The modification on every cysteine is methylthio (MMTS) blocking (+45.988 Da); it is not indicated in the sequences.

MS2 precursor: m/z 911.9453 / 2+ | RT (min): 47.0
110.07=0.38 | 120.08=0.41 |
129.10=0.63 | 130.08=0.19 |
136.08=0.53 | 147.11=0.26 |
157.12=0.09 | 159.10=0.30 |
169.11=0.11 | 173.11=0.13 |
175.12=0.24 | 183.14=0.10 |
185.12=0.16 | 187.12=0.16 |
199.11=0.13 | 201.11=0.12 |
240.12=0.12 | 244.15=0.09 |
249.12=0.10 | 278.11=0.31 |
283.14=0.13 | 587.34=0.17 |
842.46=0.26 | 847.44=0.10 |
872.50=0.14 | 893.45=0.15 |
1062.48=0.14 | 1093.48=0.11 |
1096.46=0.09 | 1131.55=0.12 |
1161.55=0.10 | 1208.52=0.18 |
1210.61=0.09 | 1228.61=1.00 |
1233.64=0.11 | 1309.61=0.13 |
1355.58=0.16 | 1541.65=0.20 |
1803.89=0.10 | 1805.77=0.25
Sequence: YNLGFPSSDGPTPETLK
Estimated probability: 0.90
Elemental formula: C82H123N19O28
Precursor error: -1.3 ppm
Intensity explained: 38%
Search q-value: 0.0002
Peak annotations:
* 120.08 = imm. F
* 136.08 = imm. Y
* 147.11 = y1
* 278.11 = b2
* 587.34 = y5
* 842.46 = y8
* 1131.55 = y11
* 1210.61 = y12-H2O
* 1228.61 = y12

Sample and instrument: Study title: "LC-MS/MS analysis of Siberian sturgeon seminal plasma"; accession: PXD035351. Sampled organism(s): Acipenser baerii. Recorded for this sample: material: seminal plasma; treatment: LH-RH injection. Digestion of the proteins employed trypsin. Spectrometer: Orbitrap Exploris 480.